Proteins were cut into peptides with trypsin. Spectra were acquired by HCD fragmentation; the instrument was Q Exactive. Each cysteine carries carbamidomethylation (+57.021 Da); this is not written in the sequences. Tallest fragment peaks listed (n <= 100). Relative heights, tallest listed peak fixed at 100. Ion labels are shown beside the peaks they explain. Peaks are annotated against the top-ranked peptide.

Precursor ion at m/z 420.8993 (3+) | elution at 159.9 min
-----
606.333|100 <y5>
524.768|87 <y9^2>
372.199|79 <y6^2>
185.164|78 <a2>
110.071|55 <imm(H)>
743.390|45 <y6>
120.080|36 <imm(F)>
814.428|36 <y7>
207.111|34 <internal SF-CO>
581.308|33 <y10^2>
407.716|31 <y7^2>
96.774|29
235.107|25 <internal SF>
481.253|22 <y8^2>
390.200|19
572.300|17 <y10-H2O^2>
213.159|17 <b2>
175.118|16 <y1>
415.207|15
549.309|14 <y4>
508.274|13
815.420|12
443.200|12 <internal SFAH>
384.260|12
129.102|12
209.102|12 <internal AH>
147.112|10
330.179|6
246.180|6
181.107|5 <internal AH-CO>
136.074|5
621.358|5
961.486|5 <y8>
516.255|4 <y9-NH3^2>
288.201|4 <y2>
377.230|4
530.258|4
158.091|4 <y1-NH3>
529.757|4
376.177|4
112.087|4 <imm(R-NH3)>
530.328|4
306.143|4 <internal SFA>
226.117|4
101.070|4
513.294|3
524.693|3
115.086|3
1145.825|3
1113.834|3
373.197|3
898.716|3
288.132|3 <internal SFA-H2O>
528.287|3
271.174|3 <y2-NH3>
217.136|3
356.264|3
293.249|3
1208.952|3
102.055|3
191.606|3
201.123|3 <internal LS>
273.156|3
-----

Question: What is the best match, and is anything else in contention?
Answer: VLSFAHGFNIR (prob. 99%)

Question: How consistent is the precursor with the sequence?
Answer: m/z calculated: 420.8998. Resulting error: -1.1 ppm.

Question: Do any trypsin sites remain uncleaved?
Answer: None.

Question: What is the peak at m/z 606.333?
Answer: You are looking at y5 at m/z 606.333, which corresponds to the last 5 residues (GFNIR), charge 1+.

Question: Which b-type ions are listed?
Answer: b2.